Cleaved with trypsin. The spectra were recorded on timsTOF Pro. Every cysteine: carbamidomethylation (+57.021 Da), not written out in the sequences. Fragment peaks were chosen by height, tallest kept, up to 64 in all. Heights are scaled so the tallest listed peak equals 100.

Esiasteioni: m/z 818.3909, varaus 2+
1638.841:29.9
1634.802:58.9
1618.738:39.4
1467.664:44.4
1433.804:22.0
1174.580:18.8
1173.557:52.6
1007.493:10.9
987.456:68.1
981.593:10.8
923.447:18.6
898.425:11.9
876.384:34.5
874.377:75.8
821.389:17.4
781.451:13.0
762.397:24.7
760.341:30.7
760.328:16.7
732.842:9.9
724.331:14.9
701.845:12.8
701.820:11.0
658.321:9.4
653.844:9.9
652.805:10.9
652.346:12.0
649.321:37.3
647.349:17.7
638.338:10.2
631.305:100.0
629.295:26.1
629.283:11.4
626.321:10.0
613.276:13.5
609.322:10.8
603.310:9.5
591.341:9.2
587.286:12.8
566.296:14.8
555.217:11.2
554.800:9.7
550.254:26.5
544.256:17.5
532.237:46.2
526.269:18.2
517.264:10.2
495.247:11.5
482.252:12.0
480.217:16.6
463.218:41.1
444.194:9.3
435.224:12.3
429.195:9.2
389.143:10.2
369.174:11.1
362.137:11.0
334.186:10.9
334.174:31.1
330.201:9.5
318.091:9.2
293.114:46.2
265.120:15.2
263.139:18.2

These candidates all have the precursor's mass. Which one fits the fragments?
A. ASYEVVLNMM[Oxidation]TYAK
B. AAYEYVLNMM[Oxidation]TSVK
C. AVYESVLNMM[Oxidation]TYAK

C, namely AVYESVLNMM[Oxidation]TYAK. Ion types: b and y; matched: 9 for A, 0 for B and 13 for C.

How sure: 0.98
Fragment annotation: 263.14 internal VY | 265.12 internal TY | 293.11 internal YE | 334.17 b3 | 435.22 a4 | 463.22 b4 | 482.25 y4 | 532.24 b5-H2O | 550.25 b5 | 587.29 y10++ | 629.30 y5 | 631.31 b6-H2O | 649.32 b6 | 724.33 y12-H2O++ | 760.34 y6 | 762.40 b7 | 874.38 y7 | 987.46 y8 | 1007.49 b9 | 1173.56 y10